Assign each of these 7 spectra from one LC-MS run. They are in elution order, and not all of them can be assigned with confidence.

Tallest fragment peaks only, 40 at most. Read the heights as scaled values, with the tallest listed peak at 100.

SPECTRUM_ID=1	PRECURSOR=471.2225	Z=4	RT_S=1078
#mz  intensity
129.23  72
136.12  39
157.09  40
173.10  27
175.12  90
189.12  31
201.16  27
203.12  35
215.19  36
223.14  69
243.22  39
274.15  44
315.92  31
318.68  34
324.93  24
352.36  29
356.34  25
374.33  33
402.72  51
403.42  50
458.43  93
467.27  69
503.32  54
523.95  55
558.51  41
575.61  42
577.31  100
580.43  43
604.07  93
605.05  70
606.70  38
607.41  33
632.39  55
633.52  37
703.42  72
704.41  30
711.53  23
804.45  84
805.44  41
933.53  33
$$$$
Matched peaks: y1 = 175.12; y3 = 374.33; y4 = 503.32; y5 = 632.39; y6 = 703.42; y6^2+ = 352.36; y7 = 804.45; y8 = 933.53; y8^2+ = 467.27; y9^2+ = 523.95; y10^2+ = 575.61; y11^2+ = 604.07; b3^2+ = 203.12; b5 = 577.31; y1-H2O = 157.09; y3-H2O = 356.34; y6 isotope = 704.41; y7 isotope = 805.44
Top candidate: KM(ox)EDGVGCLETAEEAKR (very strong, 99%)
Modifications: oxidation on M2; Formula: C75H128N22O30S2; Monoisotopic mass: 1880.8608 Da; Taxon: Mus musculus; Observed mass: 1880.861 Da

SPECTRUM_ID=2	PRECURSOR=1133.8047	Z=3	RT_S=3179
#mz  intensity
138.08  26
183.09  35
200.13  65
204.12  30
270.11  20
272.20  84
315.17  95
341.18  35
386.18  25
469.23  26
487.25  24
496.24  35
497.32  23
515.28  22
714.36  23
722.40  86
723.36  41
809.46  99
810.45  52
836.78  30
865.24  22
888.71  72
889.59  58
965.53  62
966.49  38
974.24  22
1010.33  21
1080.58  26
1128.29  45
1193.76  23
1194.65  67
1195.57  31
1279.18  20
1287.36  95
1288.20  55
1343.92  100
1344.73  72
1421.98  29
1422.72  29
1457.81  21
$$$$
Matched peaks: y2 = 272.20; y4 = 496.24; y6 = 722.40; y7 = 809.46; y9 = 965.53; y10 = 1080.58; y11 = 1195.57; y21^2+ = 1193.76; y22^2+ = 1287.36; y23^2+ = 1343.92; y25^2+ = 1421.98; b2 = 200.13; b3 = 315.17; b4 = 386.18; b5 = 487.25; b8 = 714.36; b2-NH3 = 183.09; b5-H2O = 469.23; y6 isotope = 723.36; y7 isotope = 810.45; y9 isotope = 966.49
Top candidate: AQDATAGVLWNEEDTDEDEDDDGVSPESHPR (very strong, 99%)
Modifications: none; Formula: C138H203N39O62; Monoisotopic mass: 3398.3931 Da; Taxon: Mus musculus; Observed mass: 3398.392 Da

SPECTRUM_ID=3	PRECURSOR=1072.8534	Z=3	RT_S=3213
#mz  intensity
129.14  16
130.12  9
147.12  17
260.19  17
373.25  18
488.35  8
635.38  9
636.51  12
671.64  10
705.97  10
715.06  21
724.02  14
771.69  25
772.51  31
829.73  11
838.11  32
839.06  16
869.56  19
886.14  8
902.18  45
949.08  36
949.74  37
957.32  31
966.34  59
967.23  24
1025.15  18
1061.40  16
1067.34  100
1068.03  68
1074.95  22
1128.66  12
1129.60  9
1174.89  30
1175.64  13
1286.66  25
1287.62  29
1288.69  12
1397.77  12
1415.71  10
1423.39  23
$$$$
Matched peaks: y1 = 147.12; y2 = 260.19; y3 = 373.25; y4 = 488.35; y5 = 635.38; y7 = 869.56; y10 = 1128.66; y12 = 1286.66; y15^2+ = 829.73; y16^2+ = 886.14; y28^3+ = 1025.15; b14^2+ = 724.02; b16^2+ = 838.11; b17^2+ = 902.18; b18^2+ = 966.34; b23^2+ = 1174.89; b27^3+ = 949.08; y1-H2O = 129.14; y10 isotope = 1129.60
Top candidate: SGPSLHREYGSTSSIDKQGTSGDSFFDLLK (strong, 90%)
Modifications: none; Formula: C139H214N38O50; Monoisotopic mass: 3215.5371 Da; Taxon: Mus musculus; Observed mass: 3215.538 Da

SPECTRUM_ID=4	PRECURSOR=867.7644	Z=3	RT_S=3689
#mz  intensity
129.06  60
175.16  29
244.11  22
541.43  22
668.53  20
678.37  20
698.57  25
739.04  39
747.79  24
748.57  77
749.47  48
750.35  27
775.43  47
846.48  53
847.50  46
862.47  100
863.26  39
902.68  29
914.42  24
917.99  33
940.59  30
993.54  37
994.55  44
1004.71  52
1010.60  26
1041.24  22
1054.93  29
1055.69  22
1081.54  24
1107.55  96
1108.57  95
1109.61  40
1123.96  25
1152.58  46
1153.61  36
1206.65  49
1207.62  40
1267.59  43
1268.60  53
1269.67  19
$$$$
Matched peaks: y1 = 175.16; y6 = 775.43; y7 = 846.48; y8 = 993.54; y9 = 1107.55; y10 = 1206.65; b5 = 678.37; b8 = 1010.60; b9 = 1081.54; b9^2+ = 541.43; b10 = 1152.58; b11 = 1267.59; b12^2+ = 698.57; b13^2+ = 747.79; b16^2+ = 914.42; b13-H2O^2+ = 739.04; a1 = 129.06; b10 isotope = 1153.61; y10 isotope = 1207.62
Top candidate: RYNIMAFNAADKVNFATWNQAR (very strong, 99%)
Modifications: none; Formula: C116H173N35O32S; Monoisotopic mass: 2600.2707 Da; Taxon: Mus musculus; Observed mass: 2600.271 Da

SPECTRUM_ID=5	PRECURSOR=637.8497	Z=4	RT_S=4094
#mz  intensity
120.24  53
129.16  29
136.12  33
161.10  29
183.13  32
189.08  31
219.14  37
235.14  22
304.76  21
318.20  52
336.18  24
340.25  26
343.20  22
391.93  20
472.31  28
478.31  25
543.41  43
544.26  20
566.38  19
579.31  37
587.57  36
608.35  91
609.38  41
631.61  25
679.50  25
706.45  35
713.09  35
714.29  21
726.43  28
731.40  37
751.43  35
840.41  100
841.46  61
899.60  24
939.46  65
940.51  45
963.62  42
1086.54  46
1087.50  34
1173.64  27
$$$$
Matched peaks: y5 = 608.35; y5^2+ = 304.76; y8 = 963.62; y10 = 1173.64; y10^2+ = 587.57; b12^2+ = 631.61; y1-H2O = 129.16; b7-H2O = 731.40; b13-H2O^2+ = 679.50; immonium F = 120.24; y5 isotope = 609.38
Top candidate: QGSFTIDKPSSNIPIELIPHINK (weak, 50%)
Observed mass: 2547.370 Da

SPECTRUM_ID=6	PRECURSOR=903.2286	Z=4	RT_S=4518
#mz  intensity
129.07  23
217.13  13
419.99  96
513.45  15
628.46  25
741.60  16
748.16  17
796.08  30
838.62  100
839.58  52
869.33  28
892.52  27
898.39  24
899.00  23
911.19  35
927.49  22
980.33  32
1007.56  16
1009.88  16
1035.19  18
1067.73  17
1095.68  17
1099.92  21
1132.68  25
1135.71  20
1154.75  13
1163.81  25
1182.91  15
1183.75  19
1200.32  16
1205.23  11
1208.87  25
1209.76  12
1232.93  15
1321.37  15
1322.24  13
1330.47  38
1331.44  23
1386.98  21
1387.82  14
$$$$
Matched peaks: y4 = 513.45; y5 = 628.46; y6 = 741.60; y7 = 838.62; y7^2+ = 419.99; y10 = 1095.68; y18^2+ = 1035.19; y19^2+ = 1099.92; y20^2+ = 1163.81; y26^3+ = 980.33; b21^2+ = 1208.87; b24^2+ = 1330.47; b25^2+ = 1386.98; b24-H2O^2+ = 1321.37; y20-H2O^2+ or b11-NH3 = 1154.75; precursor-H2O^4+ = 899.00; y7 isotope = 839.58
Top candidate: AEKENTPSEANLQEEEVRTLFVSGLPLDIKPR (strong, 90%)
Modifications: none; Formula: C157H257N43O54; Monoisotopic mass: 3608.8686 Da; Taxon: Mus musculus; Observed mass: 3608.885 Da

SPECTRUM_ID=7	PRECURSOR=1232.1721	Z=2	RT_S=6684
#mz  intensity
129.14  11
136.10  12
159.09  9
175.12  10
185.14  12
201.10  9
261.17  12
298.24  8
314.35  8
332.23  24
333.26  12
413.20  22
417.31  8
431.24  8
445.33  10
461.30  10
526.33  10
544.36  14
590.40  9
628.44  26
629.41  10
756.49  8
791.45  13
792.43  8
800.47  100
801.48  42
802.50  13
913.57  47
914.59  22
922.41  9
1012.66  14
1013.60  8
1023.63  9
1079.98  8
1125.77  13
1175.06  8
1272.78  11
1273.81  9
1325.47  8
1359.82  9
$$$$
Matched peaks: -
Top candidate: unassigned
Observed mass: 2462.330 Da

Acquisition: The sample is from Mus musculus. The sample: strain: TX1072 female embryonic stem cell line or derived clone; material: embryonic stem cell nuclear extract; extract: anti-FLAG immunoprecipitation, on-bead digest. The proteins had been digested by trypsin. The mass spectrometer used was Orbitrap Fusion, with HCD as the fragmentation method. The fragment scans are low resolution (about ±0.5 m/z).